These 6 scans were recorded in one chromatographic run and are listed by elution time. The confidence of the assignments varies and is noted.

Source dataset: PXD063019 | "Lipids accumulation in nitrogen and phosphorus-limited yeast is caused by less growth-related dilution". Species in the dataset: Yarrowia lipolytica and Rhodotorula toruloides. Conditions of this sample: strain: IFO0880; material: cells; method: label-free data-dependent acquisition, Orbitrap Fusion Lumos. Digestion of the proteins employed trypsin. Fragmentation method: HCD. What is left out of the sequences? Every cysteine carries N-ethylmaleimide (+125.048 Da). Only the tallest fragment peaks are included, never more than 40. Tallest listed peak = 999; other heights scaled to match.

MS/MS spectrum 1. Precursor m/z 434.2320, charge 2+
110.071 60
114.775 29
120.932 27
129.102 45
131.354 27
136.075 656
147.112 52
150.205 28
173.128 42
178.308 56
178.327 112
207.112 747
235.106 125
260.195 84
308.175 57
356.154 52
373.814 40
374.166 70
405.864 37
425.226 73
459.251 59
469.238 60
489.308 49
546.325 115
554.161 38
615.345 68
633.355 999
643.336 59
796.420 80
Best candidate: AYSGTGALK [95%]
Chemical formula: C38H62N10O13; Calculated monoisotopic mass: 866.4498 Da; Cleavages seen: 6 of 8; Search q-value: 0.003; Order not shown by the fragments: T5-A7
Ion assignments: y1 147.112, y2 260.195, y5 489.308, y6 546.325, y7 633.355, y8 796.420, b2 235.106, y1-H2O 129.102, y7-H2O 615.345, y7-H2O²⁺ 308.175, a2 207.112, parent-H2O²⁺ 425.226, Y immonium 136.075

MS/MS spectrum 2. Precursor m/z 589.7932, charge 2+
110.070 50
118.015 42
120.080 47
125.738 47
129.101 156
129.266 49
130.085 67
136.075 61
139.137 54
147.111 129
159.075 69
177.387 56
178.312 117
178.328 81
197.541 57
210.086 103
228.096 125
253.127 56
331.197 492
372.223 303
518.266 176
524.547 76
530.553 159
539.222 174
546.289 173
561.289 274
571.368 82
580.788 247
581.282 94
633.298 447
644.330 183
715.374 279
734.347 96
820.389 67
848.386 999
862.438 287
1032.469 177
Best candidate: GTSAFANSAPQK [95%]
Chemical formula: C50H79N15O18; Calculated monoisotopic mass: 1177.5728 Da; Cleavages seen: 7 of 11; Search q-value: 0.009; Order not shown by the fragments: S3-A4, N7-A9, P10-Q11
Ion assignments: y1 147.111, y3 372.223, y6 644.330, y7 715.374, y8 862.438, y11²⁺ 561.289, b2 159.075, b11 1032.469, y1-H2O 129.101, y1-NH3 130.085, b3-H2O 228.096, parent-H2O²⁺ 580.788, parent-NH3²⁺ 581.282, F immonium 120.080

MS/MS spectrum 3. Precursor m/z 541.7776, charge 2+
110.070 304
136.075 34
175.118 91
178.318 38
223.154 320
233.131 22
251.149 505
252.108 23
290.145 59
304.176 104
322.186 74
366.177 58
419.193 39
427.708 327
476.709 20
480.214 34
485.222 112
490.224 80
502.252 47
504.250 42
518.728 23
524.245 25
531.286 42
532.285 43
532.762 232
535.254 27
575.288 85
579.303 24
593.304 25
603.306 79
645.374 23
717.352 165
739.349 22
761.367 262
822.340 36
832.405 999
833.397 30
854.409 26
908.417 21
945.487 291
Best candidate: unassigned

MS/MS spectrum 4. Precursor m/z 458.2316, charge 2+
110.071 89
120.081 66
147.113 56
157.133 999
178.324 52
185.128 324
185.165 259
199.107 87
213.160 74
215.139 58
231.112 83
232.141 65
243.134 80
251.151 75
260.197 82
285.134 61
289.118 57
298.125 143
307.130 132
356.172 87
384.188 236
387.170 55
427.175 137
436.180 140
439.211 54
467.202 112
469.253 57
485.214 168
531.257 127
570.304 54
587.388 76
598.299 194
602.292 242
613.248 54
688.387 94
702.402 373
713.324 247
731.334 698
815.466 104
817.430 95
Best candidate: unidentified

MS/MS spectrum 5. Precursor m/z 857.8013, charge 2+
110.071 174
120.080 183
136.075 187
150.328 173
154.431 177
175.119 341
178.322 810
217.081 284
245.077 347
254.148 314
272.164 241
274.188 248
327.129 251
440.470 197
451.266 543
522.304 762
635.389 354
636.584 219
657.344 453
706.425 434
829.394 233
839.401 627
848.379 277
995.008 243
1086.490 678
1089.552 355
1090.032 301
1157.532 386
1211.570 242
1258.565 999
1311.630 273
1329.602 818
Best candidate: no reliable match

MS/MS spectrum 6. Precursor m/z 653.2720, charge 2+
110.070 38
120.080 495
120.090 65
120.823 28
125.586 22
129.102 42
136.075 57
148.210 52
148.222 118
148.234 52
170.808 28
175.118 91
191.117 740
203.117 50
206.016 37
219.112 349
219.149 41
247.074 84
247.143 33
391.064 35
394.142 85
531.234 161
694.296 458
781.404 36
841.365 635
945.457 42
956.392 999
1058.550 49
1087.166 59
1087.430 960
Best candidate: AFMDFYCQR [98%]
Chemical formula: C59H80N14O16S2; Calculated monoisotopic mass: 1304.5318 Da; Cleavages seen: 6 of 8; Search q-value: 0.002; Order not shown by the fragments: A1-F2, C7-Q8
Ion assignments: y1 175.118, y3 531.234, y4 694.296, y5 841.365, y6 956.392, y7 1087.430, b2 219.112, a2 191.117, internal MD 247.074, internal FMD 394.142, F immonium 120.080, Y immonium 136.075